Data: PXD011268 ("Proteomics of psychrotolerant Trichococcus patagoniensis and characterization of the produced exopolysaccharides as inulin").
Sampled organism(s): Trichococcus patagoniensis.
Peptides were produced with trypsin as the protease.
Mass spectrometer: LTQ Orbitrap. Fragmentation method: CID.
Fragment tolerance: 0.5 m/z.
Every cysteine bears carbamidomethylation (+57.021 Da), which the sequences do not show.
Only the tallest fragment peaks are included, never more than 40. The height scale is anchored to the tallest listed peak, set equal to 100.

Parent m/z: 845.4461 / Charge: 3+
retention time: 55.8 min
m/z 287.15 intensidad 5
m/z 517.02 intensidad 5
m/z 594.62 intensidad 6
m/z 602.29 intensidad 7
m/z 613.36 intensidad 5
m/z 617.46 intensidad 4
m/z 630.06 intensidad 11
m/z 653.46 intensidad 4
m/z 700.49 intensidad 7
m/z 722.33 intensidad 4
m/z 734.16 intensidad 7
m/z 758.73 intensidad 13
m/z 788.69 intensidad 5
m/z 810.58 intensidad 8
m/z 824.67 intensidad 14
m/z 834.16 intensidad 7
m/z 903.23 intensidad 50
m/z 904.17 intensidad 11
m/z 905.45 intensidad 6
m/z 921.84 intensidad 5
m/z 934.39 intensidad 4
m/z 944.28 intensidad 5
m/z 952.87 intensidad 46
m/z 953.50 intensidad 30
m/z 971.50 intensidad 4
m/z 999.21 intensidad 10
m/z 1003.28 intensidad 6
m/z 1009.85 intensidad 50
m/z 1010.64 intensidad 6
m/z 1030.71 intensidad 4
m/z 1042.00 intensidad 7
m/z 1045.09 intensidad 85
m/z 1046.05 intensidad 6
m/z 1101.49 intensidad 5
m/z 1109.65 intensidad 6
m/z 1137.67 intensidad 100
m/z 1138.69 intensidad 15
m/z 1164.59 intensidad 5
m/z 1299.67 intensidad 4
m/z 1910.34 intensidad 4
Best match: FIGQAIVWDEEEAVDILKPAYK [0.90]
Formula: C119H180N26O35 | Precursor mass error: +2.4 ppm | Explained intensity: 64% | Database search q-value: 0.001 | Protein: asparagine synthase (glutamine-hydrolyzing) (C8U37_106129, A0A2T5IMF6) | Observed mass: 2533.316 Da | Order not fixed by the main ion series: F1-I2, G3-Q4, E10-K22
Peaks accounted for: y20 2+ at 1137.67, y18 2+ at 1045.09, y15 2+ at 903.23, y17 2+ at 1009.85, y16 2+ at 952.87, y20 3+ at 758.73, y14 2+ at 810.58, b12-H2O 2+ at 700.49, a6 at 602.29, b6-NH3 at 613.36, b9 at 1030.71